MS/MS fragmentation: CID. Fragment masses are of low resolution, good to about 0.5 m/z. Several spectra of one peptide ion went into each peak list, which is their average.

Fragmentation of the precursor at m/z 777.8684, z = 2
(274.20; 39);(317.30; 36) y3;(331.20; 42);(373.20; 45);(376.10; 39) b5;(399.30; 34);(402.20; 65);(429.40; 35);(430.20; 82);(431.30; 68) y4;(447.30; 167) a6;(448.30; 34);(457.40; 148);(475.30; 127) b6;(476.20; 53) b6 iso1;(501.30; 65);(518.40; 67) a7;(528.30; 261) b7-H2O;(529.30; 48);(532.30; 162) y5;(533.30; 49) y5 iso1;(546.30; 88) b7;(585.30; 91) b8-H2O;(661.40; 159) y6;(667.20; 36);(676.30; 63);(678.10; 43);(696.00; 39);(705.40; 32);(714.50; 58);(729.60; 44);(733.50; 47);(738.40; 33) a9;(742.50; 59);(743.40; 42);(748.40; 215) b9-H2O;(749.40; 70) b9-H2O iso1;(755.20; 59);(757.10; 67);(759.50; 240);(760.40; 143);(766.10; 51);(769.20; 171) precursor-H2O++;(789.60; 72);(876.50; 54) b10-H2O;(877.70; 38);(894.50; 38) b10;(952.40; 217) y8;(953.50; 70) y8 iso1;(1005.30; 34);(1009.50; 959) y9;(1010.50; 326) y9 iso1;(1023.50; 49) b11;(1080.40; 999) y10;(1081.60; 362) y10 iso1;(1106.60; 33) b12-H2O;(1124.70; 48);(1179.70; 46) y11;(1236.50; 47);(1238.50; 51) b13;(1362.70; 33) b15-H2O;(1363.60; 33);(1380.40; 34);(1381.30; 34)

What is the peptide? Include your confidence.
FGGGGVAGYQETNAAR
How sure: 99%

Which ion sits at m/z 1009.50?
That's y9 at m/z 1009.50, in other words the last 9 residues (GYQETNAAR), charge 1+.

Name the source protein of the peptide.
Pre-mRNA-splicing factor sap62 (sap62, Q9P7L8), residues 11 to 26.